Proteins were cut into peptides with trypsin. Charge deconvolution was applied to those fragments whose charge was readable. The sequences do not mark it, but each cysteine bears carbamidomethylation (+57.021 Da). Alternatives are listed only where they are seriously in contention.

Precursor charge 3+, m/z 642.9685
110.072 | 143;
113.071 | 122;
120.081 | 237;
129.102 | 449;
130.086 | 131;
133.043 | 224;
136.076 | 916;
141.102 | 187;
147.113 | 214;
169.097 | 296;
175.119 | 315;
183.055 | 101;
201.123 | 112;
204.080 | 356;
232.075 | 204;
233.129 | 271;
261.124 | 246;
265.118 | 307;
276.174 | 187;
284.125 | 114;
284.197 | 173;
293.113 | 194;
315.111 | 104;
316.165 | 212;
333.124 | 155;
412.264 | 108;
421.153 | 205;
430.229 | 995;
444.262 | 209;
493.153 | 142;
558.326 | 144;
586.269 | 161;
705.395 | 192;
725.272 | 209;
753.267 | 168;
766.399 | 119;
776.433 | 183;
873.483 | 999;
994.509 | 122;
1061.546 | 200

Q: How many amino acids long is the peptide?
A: Number of residues: 17.

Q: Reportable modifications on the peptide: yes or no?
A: No, none.

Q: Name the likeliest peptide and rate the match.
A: CATCPYLGMPAFKPGEK
P(correct): 99%

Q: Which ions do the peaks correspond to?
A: y8 (873.483); y4 (430.229); immonium Y (136.076); y1-H2O (129.102); a2 (204.080); internal PA (169.097); internal PY-CO (233.129); internal PY (261.124); immonium F (120.081); a1 (133.043); y1 (147.113); internal PAF (316.165); internal PAFK (444.262); a6 (725.272); internal CPY (421.153); b2 (232.075); y10 (1061.546); y6 (705.395); internal PA-CO (141.102); y7 (776.433); b6 (753.267); b3 (333.124); y5 (558.326); b4 (493.153); y1-NH3 (130.086); internal PGE (284.125); b3-H2O (315.111)